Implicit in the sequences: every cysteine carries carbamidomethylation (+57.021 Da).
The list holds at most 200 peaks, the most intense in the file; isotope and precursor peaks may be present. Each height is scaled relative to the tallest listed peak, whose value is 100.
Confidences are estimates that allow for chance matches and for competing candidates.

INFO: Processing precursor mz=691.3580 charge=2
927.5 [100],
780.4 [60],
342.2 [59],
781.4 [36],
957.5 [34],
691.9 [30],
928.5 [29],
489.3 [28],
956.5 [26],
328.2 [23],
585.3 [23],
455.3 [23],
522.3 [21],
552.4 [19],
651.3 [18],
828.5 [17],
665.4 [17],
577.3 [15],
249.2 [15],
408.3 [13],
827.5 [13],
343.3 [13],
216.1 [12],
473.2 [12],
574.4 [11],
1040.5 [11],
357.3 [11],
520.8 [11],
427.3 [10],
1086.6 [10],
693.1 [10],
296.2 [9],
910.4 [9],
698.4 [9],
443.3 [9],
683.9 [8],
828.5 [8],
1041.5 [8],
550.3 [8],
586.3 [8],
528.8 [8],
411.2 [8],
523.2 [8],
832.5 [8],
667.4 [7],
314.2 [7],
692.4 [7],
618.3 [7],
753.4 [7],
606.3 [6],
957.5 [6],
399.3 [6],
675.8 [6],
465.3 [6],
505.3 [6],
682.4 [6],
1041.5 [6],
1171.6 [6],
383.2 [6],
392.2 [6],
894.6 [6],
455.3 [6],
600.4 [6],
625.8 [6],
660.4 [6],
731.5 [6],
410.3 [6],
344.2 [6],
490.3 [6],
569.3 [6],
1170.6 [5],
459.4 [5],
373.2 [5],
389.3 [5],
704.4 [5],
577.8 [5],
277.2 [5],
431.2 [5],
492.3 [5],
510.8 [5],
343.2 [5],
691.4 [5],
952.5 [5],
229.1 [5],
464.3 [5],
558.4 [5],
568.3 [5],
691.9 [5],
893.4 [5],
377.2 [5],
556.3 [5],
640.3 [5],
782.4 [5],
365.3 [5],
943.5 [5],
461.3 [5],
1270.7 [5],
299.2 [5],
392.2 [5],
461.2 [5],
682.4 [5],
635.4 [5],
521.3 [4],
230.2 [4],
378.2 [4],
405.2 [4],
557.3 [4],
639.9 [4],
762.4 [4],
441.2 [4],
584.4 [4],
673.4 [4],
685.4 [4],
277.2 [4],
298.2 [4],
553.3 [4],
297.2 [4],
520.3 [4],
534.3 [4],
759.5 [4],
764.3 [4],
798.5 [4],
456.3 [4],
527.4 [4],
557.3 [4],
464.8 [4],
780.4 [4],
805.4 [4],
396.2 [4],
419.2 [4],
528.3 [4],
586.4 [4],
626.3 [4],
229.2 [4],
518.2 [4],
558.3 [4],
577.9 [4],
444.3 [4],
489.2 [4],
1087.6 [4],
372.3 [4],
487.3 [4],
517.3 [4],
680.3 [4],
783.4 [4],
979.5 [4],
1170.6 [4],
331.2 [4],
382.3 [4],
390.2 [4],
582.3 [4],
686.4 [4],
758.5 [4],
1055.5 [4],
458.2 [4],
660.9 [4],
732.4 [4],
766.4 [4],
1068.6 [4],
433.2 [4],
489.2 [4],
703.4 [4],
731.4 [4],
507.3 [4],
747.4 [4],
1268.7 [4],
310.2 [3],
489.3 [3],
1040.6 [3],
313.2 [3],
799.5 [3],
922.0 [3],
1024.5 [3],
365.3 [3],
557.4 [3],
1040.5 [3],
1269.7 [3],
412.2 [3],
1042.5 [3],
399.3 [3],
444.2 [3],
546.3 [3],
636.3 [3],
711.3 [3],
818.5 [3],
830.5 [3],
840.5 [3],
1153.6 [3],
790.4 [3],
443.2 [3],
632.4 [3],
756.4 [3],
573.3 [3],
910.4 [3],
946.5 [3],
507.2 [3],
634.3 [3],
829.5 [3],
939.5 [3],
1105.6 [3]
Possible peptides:
1. IDLLFEENNFK (90%)
Modified residues: none
Intensity explained: 35%
Taxon: Saccharomyces cerevisiae
Precursor neutral mass: 1380.701 Da
Order not shown by the fragments: N9-K11
Matched peaks: 927.5 -> y7+; 780.4 -> y6+; 342.2 -> b3+; 781.4 -> y6+ isotope; 957.5 -> b8-NH3+; 928.5 -> y7+ isotope; 956.5 -> b8-H2O+; 455.3 -> b4+; 522.3 -> y4+; 651.3 -> y5+; 577.3 -> y9++; 408.3 -> y3+; 574.4 -> a5+; 1040.5 -> y8+; 520.8 -> y8++; 427.3 -> a4+; 910.4 -> y7-NH3+; 523.2 -> y4+ isotope; 314.2 -> a3+; 731.5 -> b6+; 229.1 -> b2+; 762.4 -> y6-H2O+; 584.4 -> b5-H2O+; 456.3 -> b4+ isotope; 1268.7 -> y10+; 1269.7 -> y10+ isotope; 1153.6 -> y9+

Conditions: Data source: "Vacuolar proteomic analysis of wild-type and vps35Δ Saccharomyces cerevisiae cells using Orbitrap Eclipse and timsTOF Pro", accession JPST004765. Organism: Saccharomyces cerevisiae. Experimental condition: strain: BY4741; material: isolated vacuoles; genotype: vps35 deletion; time: stationary phase. Enzyme used for proteolysis: trypsin. Fragments were measured at unit resolution, so match them within 0.5 m/z.